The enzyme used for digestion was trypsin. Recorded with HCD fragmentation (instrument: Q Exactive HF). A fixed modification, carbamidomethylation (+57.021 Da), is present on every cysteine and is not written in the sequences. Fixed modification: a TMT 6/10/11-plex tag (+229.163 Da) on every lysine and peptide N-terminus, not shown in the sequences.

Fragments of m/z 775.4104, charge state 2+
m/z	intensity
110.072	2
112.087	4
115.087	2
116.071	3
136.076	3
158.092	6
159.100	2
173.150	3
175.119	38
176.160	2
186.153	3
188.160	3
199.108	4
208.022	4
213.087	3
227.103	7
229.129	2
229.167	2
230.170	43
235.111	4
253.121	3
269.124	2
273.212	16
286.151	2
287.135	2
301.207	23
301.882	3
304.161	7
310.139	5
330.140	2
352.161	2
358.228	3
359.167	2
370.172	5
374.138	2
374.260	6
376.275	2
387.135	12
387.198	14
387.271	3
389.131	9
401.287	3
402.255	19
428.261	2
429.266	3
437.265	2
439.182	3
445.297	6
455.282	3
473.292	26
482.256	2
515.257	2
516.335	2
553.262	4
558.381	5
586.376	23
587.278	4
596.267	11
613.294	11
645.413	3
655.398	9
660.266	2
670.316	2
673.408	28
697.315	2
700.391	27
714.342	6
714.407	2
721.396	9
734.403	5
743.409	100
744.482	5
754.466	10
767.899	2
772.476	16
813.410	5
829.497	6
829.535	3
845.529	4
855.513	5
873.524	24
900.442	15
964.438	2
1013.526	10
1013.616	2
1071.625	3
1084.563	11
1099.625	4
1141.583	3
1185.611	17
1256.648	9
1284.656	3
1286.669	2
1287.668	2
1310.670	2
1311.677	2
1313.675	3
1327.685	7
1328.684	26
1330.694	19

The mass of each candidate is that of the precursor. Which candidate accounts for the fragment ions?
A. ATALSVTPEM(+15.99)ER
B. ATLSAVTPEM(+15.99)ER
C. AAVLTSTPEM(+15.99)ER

A
Matches (b and y ions) = 11 for A, 8 for B and 6 for C.

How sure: 99%
Annotated peaks: {"y1": 175.12, "y2": 304.16, "y8": 964.44, "b1": 301.21, "b2": 402.26, "b3": 473.29, "b4": 586.38, "b5": 673.41, "b6": 772.48, "b7": 873.52, "b9": 1099.63, "y1-NH3": 158.09, "y2-H2O": 286.15, "y2-NH3": 287.14, "y3-CH4SO": 387.20, "y5-CH4SO": 613.29, "y5-NH3": 660.27, "y6-CH4SO": 714.34, "y7-CH4SO": 813.41, "y8-CH4SO": 900.44, "y9-CH4SO": 1013.53, "y10-CH4SO": 1084.56, "y11-CH4SO": 1185.61, "b3-H2O": 455.28, "b5-H2O": 655.40, "b6-H2O": 754.47, "b7-H2O": 855.51, "a1": 273.21, "a2": 374.26, "a3": 445.30, "a4": 558.38, "a5": 645.41, "a6": 744.48, "a7": 845.53, "a9": 1071.63, "parent-CH4SO^2": 743.41, "int PEM(+15.99)": 374.14, "immonium R-NH3": 112.09, "tag ion": 230.17}